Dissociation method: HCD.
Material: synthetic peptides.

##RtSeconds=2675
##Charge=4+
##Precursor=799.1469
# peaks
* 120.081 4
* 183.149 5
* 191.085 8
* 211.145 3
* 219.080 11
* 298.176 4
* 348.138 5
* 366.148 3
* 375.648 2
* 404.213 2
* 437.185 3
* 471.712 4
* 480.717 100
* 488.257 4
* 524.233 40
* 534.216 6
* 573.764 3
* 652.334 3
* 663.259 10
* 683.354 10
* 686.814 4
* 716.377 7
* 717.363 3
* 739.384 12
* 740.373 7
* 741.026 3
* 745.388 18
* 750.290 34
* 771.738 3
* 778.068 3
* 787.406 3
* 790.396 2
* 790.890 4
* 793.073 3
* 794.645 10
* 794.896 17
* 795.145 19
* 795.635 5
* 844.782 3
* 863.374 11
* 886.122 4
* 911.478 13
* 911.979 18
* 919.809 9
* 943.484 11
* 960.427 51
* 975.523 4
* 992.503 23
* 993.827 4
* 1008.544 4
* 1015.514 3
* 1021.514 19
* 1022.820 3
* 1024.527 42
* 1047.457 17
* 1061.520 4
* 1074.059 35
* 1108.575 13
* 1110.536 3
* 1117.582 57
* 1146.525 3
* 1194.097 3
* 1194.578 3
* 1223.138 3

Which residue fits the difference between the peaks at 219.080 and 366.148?
Subtraction gives 147.068, which matches the residue mass of phenylalanine (F) (147.068).

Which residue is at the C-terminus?
The residue is arginine (R).

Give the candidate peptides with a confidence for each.
MSFATLRPAPPGRYLYPEVSPLSEDEDR, probability 99%

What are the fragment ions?
480.72 (y8²⁺); 1117.58 (b20²⁺); 960.43 (y8); 1024.53 (b18²⁺); 524.23 (y9²⁺); 1074.06 (b19²⁺); 750.29 (y6); 992.50 (y26³⁺); 1021.51 (y27³⁺); 795.15 (parent-NH3⁴⁺ M+1); 745.39 (b20³⁺); 911.98 (b16²⁺ M+1); 794.90 (parent-NH3⁴⁺); 1047.46 (y9); 1108.58 (b20-H2O²⁺); 911.48 (b16²⁺); 943.48 (y25³⁺); 219.08 (b2); 863.37 (y7); 794.65 (parent-H2O⁴⁺); 683.35 (b18³⁺); 663.26 (y5); 919.81 (y24³⁺); 191.09 (a2); 716.38 (b19³⁺); 534.22 (y4); 348.14 (b3-H2O); 183.15 (PL-CO internal); 686.81 (y12²⁺); 1061.52 (y18²⁺); 298.18 (SPL internal); 471.71 (y8-H2O²⁺); 488.26 (b9²⁺); 120.08 (imm F); 886.12 (y23³⁺); 1015.51 (b18-H2O²⁺); 573.76 (y10²⁺); 211.15 (PL internal); 1146.53 (y10); 437.19 (b4); 366.15 (b3); 790.40 (b7-NH3); 404.21 (b7²⁺); 375.65 (y6²⁺)